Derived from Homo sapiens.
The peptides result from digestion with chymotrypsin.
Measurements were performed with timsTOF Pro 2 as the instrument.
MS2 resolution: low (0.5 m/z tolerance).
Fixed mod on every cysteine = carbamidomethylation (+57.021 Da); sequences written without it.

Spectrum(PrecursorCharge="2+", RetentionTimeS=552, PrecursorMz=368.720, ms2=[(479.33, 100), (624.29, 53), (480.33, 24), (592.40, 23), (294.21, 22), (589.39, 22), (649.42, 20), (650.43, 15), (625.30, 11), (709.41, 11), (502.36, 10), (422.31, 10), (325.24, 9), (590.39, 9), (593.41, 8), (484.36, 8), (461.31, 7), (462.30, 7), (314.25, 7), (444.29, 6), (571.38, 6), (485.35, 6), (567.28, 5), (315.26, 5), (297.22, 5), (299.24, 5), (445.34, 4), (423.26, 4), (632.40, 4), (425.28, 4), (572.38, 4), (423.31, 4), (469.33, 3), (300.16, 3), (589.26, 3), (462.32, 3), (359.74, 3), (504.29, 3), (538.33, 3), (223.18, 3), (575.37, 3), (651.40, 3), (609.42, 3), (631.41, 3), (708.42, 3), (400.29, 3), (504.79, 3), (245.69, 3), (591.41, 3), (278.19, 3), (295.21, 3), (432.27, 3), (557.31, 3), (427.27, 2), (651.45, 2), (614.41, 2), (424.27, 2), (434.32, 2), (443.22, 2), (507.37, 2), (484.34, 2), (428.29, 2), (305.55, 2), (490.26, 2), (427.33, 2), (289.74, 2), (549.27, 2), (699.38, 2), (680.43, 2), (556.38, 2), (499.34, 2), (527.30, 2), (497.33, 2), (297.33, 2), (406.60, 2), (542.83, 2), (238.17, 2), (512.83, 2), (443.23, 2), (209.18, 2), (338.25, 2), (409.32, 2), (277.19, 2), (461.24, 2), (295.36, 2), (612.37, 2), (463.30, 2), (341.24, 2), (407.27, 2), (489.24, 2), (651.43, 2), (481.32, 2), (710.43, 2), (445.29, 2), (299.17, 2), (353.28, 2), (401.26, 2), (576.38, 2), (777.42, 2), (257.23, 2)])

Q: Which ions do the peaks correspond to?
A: y2 at 294.21; b4-H2O at 297.22; y6^2 at 325.24; y3 at 422.31; b5-H2O at 425.28; b5 at 443.22; y4 at 479.33; y4 13C at 480.33; b6 at 571.38; y5-NH3 at 575.37; y5 at 592.40; y5 13C at 593.41; y6-NH3 at 632.40; y6 at 649.42

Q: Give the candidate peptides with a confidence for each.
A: SGIGKKF
Confidence: almost certain

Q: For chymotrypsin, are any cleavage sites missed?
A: None.

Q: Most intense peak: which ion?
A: The m/z 479.33 peak is y4, meaning the last 4 residues (GKKF), charge 1+.

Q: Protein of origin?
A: Adipogenesis regulatory factor (ADIRF, Q15847), residues 66 to 72.